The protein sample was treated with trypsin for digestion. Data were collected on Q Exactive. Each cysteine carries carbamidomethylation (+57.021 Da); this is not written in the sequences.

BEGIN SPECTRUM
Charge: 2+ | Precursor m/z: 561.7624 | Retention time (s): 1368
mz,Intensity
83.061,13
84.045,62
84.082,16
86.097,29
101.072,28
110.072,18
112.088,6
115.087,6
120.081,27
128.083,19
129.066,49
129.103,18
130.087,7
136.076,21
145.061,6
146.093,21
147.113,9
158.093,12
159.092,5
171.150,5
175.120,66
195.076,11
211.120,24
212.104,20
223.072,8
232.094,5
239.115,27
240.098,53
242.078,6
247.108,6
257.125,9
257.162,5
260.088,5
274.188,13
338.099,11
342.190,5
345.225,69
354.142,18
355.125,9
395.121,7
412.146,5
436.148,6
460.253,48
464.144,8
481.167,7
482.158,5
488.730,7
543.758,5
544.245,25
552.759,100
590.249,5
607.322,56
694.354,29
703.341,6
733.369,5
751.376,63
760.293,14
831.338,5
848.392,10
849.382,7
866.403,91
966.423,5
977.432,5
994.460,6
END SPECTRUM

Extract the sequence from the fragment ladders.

The precursor is at m/z 561.7624, its charge is 2+, and its neutral mass is 1121.510 Da.

y series, read from the C-terminus, starting from water plus a proton (19.018):
y1 175.120: +156.102 = R
y2 274.188: +99.068 = V
y3 345.225: +71.037 = A
y4 460.253: +115.028 = D
y5 607.322: +147.069 = F
y6 694.354: +87.032 = S
y7 751.376: +57.022 = G
y8 866.403: +115.027 = D
y9 994.460: +128.057 = Q
From the end of the y ladder to the whole peptide (MH+): 128.06 = Q

Sequence matched: QQDGSFDAVR (theoretical mass 1121.510 Da).

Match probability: 99%
Fragment assignments: {"y1": 175.120, "y2": 274.188, "y3": 345.225, "y4": 460.253, "y5": 607.322, "y6": 694.354, "y7": 751.376, "y8": 866.403, "y9": 994.460, "b2": 257.125, "y1-NH3": 158.093, "y2-NH3": 257.162, "y7-H2O": 733.369, "y8-H2O": 848.392, "y8-NH3": 849.382, "y9-NH3": 977.432, "y9-H2O++": 488.730, "b2-H2O": 239.115, "b2-NH3": 240.098, "b3-H2O": 354.142, "b3-NH3": 355.125, "b4-NH3": 412.146, "b7-H2O": 760.293, "a1": 101.072, "precursor-H2O++": 552.759, "internal GS": 145.061, "internal DGS-H2O": 242.078, "internal DGS": 260.088, "Q-NH3 immonium": 84.045, "R-NH3 immonium": 112.088, "F immonium": 120.081}